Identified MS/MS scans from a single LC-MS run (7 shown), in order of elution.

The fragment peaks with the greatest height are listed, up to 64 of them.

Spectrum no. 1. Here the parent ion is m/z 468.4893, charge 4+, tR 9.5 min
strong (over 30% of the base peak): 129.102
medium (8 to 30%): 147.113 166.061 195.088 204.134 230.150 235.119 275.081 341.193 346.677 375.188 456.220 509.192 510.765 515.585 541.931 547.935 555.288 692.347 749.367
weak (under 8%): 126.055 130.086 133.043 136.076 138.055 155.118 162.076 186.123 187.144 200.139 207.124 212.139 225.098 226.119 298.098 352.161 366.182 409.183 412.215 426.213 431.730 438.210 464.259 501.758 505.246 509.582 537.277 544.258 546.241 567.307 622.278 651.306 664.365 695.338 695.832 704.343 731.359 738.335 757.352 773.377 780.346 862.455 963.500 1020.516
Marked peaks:
ion	m/z
y1+	147.113
y2+	204.134
y3+	341.193
y4+	456.220
y5+	555.288
y6+	692.347
y6++	346.677
y7+	749.367
y7++	375.188
y8+	862.455
y8++	431.730
y9+	963.500
y10+	1020.516
y10++	510.765
y11++	567.307
y13++	704.343
y14+++	515.585
y15+++	547.935
b2+	230.150
b4+	464.259
b6+	738.335
b7++	426.213
b9++	505.246
y1-H2O+	129.102
y1-NH3+	130.086
y2-H2O+	186.123
y4-H2O+	438.210
y5-H2O+	537.277
y7-H2O+	731.359
y7-H2O++	366.182
y10-H2O++	501.758
y13-H2O++	695.338
y13-NH3++	695.832
b2-H2O+	212.139
internal GH	195.088
internal PH-CO	207.124
internal PH	235.119
internal C(cam)N	275.081
internal HC(cam)	298.098
internal HVD	352.161
internal GHVD	409.183
internal PHC(cam)N	509.192
internal PHC(cam)NI	622.278
Imm-C(cam)	133.043
Sequence: TKPHC(cam)NIGTIGHVDHGK (0.99)
Monoisotopic mass: 1869.9268 Da
Bond coverage: 14 of 16
Observed mass: 1869.928 Da

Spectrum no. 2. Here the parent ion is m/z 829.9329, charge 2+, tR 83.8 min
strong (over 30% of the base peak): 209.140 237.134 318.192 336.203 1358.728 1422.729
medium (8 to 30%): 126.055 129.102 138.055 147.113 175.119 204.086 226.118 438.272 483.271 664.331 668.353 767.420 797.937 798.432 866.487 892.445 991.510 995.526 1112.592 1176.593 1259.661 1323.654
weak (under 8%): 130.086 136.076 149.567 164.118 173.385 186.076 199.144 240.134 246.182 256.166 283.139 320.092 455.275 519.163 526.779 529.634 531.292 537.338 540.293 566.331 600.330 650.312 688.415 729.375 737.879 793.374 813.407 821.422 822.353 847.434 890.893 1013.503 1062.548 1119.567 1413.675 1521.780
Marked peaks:
ion	m/z
y1+	147.113
y2+	246.182
y6+	664.331
y7+	793.374
y8+	892.445
y9+	991.510
y10+	1119.567
y11+	1176.593
y12+	1323.654
y13+	1422.729
b2+	237.134
b3+	336.203
b4+	483.271
b5+	540.293
b6+	668.353
b7+	767.420
b8+	866.487
b9+	995.526
b10++	526.779
b13+	1413.675
y1-H2O+	129.102
y1-NH3+	130.086
y6-CH4SO+	600.330
y7-CH4SO+	729.375
y11-CH4SO+	1112.592
y12-CH4SO+	1259.661
y13-CH4SO+	1358.728
b3-H2O+	318.192
a2+	209.140
a4+	455.275
prec-CH4SO++	797.937
prec-NH3++	821.422
internal VV	199.144
internal GM(ox)D	320.092
prec-CH4SO++ 13C	798.432
Sequence: HVVFGQVVEGM(ox)DVVK (0.99)
Monoisotopic mass: 1657.8498 Da
Bond coverage: 11 of 14
Observed mass: 1657.851 Da

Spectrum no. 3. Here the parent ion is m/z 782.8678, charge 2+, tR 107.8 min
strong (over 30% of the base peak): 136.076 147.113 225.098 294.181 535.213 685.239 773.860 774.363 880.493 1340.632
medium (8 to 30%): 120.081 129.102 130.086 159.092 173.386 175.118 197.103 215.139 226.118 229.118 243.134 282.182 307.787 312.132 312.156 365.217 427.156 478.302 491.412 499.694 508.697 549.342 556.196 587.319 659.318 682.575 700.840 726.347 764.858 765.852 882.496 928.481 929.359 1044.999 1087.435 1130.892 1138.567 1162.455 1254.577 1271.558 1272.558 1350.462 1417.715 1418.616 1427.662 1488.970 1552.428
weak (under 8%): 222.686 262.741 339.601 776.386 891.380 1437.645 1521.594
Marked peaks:
ion	m/z
y1+	147.113
y2+	294.181
y3+	365.217
y4+	478.302
y5+	549.342
y8+	880.493
y10+	1138.567
y12+	1340.632
y13+	1427.662
b2+	225.098
b3+	312.132
b4+	427.156
b5+	556.196
b6+	685.239
b8+	929.359
b9++	508.697
b10+	1087.435
b12+	1271.558
b13+	1418.616
y1-H2O+	129.102
y1-NH3+	130.086
b9-H2O++	499.694
b10-H2O++	535.213
a2+	197.103
prec-H2O++	773.860
prec-NH3++	774.363
internal PFSALA	587.319
Imm-F	120.081
Sequence: HSSDEEPFSALAFK (0.99)
Monoisotopic mass: 1563.7205 Da
Bond coverage: 12 of 13
Observed mass: 1563.721 Da

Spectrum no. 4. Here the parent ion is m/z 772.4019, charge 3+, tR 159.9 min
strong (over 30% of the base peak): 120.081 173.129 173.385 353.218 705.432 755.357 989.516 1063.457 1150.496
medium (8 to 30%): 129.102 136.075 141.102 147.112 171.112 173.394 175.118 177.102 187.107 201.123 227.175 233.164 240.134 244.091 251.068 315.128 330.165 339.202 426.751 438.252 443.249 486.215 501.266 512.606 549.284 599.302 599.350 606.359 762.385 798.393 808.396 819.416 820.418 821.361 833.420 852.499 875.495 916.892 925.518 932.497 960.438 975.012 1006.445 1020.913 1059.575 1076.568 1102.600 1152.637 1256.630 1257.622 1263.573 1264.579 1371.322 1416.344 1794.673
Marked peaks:
ion	m/z
y1+	175.118
y7+	821.361
y9+	1006.445
y10+	1063.457
y11+	1150.496
y12+	1263.573
y14++	755.357
b2+	201.123
a2+	173.129
internal PAA	240.134
internal VPAA	339.202
Imm-F	120.081
Sequence: TVPAAVPAVVFLSGGQSEEEATR (0.90)
Monoisotopic mass: 2314.1805 Da
Bond coverage: 8 of 22
Observed mass: 2314.184 Da

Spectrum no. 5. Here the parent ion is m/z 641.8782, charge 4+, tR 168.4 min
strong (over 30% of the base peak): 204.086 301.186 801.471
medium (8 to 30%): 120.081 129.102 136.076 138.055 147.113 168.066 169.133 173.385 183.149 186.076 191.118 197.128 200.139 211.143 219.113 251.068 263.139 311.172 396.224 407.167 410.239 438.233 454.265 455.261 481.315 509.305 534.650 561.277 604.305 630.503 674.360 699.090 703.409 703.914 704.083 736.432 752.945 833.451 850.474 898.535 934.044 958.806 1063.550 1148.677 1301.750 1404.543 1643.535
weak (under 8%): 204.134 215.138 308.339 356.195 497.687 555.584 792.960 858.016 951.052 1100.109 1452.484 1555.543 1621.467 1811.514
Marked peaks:
ion	m/z
y1+	147.113
y2+	204.134
y3+	301.186
y8+	898.535
y10+	1148.677
y13++	703.409
y14++	752.945
y15++	801.471
y15+++	534.650
y16++	858.016
y20+++	704.083
b5+	455.261
b8+	736.432
b9+	850.474
y15-NH3++	792.960
b5-NH3+	438.233
b9-NH3+	833.451
a2+	129.102
internal PV-CO	169.133
internal LP-CO	183.149
internal PV	197.128
internal LP	211.143
internal GNAL	356.195
internal NALP	396.224
internal PVGTV	454.265
internal PLANI	509.305
y13++ 13C	703.914
Sequence: VGNALPLANIPVGTVIHNIELKPGK (0.90)
Monoisotopic mass: 2563.4850 Da
Bond coverage: 11 of 24
Observed mass: 2563.484 Da

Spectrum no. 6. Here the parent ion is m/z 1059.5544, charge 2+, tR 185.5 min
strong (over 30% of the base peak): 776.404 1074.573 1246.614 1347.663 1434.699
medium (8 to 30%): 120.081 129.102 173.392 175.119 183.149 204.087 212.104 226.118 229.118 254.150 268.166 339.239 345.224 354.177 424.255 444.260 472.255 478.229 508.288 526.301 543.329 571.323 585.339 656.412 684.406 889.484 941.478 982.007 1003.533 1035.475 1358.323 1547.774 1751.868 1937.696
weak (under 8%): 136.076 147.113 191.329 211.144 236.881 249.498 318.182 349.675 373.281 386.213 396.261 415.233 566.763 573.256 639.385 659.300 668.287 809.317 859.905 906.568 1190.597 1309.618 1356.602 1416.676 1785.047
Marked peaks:
ion	m/z
y1+	175.119
y3+	345.224
y4+	508.288
y7+	776.404
y8+	889.484
y9+	1003.533
y10+	1074.573
y12+	1246.614
y13+	1347.663
y14+	1434.699
y15+	1547.774
y17+	1751.868
b3+	254.150
b5+	424.255
b6+	571.323
b7+	684.406
y14-H2O+	1416.676
a2+	129.102
a5+	396.261
a6+	543.329
a7+	656.412
internal PL-CO	183.149
internal PL	211.144
internal GPL	268.166
internal LGF	318.182
internal PLGF	415.233
Imm-F	120.081
Imm-Y	136.076
Sequence: VGPLGFLSTGDANLPGNYGLR (0.99)
Monoisotopic mass: 2117.0906 Da
Bond coverage: 14 of 20
Observed mass: 2117.094 Da

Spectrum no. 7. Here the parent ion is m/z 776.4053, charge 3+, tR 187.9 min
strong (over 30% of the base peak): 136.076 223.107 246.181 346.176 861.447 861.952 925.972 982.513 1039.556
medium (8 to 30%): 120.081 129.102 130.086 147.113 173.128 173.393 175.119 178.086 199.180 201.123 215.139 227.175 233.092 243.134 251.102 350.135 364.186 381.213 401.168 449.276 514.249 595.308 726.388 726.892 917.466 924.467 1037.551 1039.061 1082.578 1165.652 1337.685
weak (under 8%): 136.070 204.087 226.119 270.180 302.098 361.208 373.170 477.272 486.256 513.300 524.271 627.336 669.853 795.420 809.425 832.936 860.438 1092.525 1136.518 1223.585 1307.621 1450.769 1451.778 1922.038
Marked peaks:
ion	m/z
y1+	147.113
y2+	246.181
y3+	361.208
y4+	524.271
y5+	595.308
y7+	795.420
y8+	924.467
y9+	1037.551
y10+	1165.652
y12+	1337.685
y13+	1450.769
y15++	832.936
y16++	861.447
y17++	925.972
y18++	982.513
y19++	1039.061
y20++	1082.578
b2+	251.102
b3+	364.186
b4+	477.272
y1-H2O+	129.102
y1-NH3+	130.086
y17-NH3++	917.466
b2-H2O+	233.092
b3-H2O+	346.176
a2+	223.107
a4+	449.276
internal SL-CO	173.128
internal LI-CO	199.180
internal SL	201.123
internal IE-CO	215.139
internal LI	227.175
internal IE	243.134
internal VLG	270.180
internal EGD	302.098
internal AYD	350.135
internal EGDV	401.168
internal DKLE	486.256
Imm-Y	136.076
y16++ 13C	861.952
y19++ 13C	1039.556
y13+ 13C	1451.778
Sequence: YSLIEGDVLGDKLESIAYDVK (0.99)
Monoisotopic mass: 2326.1944 Da
Bond coverage: 17 of 20
Observed mass: 2326.194 Da

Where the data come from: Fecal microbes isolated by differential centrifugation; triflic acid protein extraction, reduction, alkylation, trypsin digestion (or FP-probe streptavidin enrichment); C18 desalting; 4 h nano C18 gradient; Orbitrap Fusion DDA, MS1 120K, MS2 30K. Conditions of this sample: organism: human gut microbiota; material: fecal microbes (stool). Proteolytic enzyme: trypsin. Instrument and fragmentation method: Orbitrap Fusion, HCD.